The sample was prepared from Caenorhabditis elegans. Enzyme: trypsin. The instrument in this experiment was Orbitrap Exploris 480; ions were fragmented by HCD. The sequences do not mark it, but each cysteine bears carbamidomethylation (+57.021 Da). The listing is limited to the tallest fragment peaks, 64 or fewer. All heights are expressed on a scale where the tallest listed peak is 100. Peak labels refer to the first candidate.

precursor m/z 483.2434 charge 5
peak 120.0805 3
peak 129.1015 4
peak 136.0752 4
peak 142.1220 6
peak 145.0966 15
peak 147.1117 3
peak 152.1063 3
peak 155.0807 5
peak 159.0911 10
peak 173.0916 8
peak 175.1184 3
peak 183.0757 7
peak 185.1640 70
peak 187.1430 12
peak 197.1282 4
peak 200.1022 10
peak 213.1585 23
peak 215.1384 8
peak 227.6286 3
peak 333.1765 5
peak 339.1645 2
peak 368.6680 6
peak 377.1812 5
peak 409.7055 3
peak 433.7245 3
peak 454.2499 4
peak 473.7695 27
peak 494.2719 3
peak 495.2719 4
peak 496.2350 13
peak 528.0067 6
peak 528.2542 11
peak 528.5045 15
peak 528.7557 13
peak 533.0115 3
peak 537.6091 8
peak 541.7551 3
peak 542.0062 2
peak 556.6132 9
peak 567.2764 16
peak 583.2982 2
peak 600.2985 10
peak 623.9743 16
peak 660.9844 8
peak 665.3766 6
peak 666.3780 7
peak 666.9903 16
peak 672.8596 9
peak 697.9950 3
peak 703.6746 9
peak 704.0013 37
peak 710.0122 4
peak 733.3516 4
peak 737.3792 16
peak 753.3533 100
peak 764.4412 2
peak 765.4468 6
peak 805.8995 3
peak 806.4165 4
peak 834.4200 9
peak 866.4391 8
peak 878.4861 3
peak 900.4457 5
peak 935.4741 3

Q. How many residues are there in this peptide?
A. It has 21 residues.

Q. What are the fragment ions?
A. 175.1184 (y1); 454.2499 (y4); 227.6286 (y4 2+); 583.2982 (y5); 878.4861 (y8); 672.8596 (y11 2+); 737.3792 (y12 2+); 805.8995 (y13 2+); 537.6091 (y13 3+); 834.4200 (y14 2+); 556.6132 (y14 3+); 600.2985 (y15 3+); 623.9743 (y16 3+); 666.9903 (y17 3+); 733.3516 (y19 3+); 215.1384 (b2); 197.1282 (b2-H2O); 187.1430 (a2); 120.0805 (immonium F); 136.0752 (immonium Y)

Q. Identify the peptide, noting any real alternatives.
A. {"LTAQEAMGHEYFRPVVEAHAR": "99%"}

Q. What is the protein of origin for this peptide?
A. Casein kinase II subunit alpha (kin-3, P18334), residues 312 to 332.

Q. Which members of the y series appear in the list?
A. y1, y4, y5, y8, y11, y12, y13, y14, y15, y16, y17 and y19.